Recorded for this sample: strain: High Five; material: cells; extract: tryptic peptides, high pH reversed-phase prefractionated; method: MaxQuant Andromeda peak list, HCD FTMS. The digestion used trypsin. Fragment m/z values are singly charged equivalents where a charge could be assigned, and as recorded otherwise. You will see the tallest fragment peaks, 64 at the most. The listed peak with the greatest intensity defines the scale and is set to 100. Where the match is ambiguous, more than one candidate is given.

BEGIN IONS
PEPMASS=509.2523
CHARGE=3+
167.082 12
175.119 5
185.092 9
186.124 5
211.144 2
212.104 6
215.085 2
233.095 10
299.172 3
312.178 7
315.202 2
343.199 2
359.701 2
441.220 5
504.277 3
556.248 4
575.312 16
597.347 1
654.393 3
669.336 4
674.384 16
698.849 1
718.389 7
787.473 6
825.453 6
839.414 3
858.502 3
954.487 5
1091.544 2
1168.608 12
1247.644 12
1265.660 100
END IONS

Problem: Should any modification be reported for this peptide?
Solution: No modification to report.

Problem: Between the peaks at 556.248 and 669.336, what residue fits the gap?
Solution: Gap 113.088: leucine or isoleucine (L/I), residue mass 113.084.

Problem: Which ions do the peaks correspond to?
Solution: 175.12 [y1], 312.18 [y2], 441.22 [y3], 556.25 [y4], 669.34 [y5], 1168.61 [y9], 1265.66 [y10], 698.85 [y11 2+], 1247.64 [y10-H2O], 839.41 [b7-H2O], 233.10 [a2]

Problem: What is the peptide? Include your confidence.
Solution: EMPTRIELDEHR, 99%

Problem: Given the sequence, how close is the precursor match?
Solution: The theoretical m/z is 509.2524, which gives an error of -0.3 ppm.